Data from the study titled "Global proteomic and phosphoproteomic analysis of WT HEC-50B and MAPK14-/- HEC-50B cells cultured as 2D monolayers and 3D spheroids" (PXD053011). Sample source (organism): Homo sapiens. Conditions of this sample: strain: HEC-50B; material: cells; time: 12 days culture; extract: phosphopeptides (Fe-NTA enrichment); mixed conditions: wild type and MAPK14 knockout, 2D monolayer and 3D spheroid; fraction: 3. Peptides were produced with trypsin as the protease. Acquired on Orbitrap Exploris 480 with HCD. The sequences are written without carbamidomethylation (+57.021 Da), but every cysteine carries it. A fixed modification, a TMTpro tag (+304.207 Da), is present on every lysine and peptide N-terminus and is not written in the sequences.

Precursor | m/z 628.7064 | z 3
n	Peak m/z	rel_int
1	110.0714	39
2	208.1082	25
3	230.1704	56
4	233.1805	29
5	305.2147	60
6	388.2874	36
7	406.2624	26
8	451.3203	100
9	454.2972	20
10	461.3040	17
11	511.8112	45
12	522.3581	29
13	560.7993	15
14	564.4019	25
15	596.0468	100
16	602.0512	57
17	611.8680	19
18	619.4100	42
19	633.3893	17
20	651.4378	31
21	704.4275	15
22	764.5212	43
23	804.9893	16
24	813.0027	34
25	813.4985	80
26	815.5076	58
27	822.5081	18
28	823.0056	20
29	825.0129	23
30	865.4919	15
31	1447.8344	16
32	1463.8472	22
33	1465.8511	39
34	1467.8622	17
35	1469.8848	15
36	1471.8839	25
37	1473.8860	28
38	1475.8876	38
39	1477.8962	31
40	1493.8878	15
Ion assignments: {"y1+": 451.3203, "y2+": 564.4019, "y3+": 651.4378, "y4+": 764.5212, "b1+": 406.2624, "b4++": 560.7993, "b3-H3PO4++": 454.2972, "b4-H3PO4++": 511.8112, "b6-H3PO4++": 611.8680, "precursor-H3PO4+++": 596.0468, "cleaved tag": 305.2147}
Plausible peptides:
- TKS(+79.97)DLSLK (confidence 0.98)
Precursor mass error: +1.2 ppm
Share of listed intensity explained: 36%
Neutral mass: 1883.097 Da